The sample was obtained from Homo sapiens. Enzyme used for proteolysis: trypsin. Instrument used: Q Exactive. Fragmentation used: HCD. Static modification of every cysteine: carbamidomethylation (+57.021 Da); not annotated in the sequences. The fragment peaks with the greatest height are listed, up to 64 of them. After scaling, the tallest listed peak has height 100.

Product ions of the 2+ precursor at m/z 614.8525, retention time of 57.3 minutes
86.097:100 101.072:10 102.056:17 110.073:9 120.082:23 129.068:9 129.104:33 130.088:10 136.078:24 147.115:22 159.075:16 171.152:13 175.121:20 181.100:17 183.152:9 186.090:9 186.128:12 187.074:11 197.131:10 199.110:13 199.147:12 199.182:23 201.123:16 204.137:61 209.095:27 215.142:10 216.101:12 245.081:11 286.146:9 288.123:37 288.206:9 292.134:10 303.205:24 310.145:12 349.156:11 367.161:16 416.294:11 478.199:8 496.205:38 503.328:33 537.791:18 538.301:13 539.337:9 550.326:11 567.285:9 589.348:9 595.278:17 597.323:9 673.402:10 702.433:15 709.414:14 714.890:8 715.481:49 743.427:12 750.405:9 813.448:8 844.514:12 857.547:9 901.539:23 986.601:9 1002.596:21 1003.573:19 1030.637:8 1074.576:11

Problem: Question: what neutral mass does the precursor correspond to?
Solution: First m/z − 1.00728, then × 2: 1227.690 Da.

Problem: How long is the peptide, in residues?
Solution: 12 amino acid residues.

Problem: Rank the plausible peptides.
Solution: EPTGEVLSLVGK
Conf.: 99%
Competing matches: none found

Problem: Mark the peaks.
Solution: 86.097 imm(L/I); 102.056 a_1; 129.104 y_1-H2O; 130.088 y_1-NH3; 147.115 y_1; 186.128 y_2-H2O; 187.074 GE internal; 199.110 a_2; 204.137 y_2; 209.095 b_2-H2O; 286.146 GEV internal; 288.123 TGE internal; 303.205 y_3; 310.145 b_3-H2O; 367.161 b_4-H2O; 416.294 y_4; 496.205 b_5-H2O; 503.328 y_5; 550.326 y_11²⁺; 595.278 b_6-H2O; 715.481 y_7; 844.514 y_8; 901.539 y_9; 1002.596 y_10

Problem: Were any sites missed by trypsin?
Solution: Zero.

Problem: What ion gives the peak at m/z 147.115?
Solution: For m/z 147.115, the assignment is y_1: the last residue (K), charge 1+.